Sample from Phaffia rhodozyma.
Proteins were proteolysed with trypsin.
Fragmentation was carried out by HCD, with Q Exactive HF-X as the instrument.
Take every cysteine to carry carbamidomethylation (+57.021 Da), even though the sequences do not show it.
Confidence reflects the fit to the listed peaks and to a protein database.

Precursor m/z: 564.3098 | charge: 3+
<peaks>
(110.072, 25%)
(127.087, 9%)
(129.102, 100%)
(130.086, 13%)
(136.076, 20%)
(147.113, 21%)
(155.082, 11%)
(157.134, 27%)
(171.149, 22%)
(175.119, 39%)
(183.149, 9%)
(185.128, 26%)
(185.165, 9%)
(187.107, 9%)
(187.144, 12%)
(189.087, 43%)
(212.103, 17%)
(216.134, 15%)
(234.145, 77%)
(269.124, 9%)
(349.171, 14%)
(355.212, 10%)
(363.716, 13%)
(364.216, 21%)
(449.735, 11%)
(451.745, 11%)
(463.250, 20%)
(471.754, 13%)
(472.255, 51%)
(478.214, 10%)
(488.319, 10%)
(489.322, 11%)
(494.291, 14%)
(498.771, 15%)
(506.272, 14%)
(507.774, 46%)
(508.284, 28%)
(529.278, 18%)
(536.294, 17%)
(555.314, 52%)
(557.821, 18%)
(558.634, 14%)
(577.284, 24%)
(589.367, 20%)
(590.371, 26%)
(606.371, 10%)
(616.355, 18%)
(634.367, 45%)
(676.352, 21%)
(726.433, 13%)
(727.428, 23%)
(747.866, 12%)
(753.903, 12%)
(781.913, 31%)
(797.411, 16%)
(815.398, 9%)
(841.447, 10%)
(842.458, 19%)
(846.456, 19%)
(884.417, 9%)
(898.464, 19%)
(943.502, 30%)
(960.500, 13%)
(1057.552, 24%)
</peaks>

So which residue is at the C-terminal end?
The residue is lysine (K).

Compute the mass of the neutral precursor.
It comes to 1689.908 Da, via (m/z − 1.00728) × 3.

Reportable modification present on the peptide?
None to report.

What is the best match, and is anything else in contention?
{"KGPITHPNGLVVEDSK": "confident"}

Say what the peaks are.
imm. H = 110.072; y1-H2O = 129.102; y1-NH3 = 130.086; y1 = 147.113; y2-H2O = 216.134; y2 = 234.145; int. PNG = 269.124; y3 = 349.171; b9^2 = 451.745; y4 = 478.214; b10^2 = 508.284; y10^2 = 529.278; b11^2 = 557.821; p-NH3^3 = 558.634; y5 = 577.284; a6 = 606.371; b6-H2O = 616.355; b6 = 634.367; y6 = 676.352; y15^2 = 781.913; y8 = 846.456; y9 = 960.500; y10 = 1057.552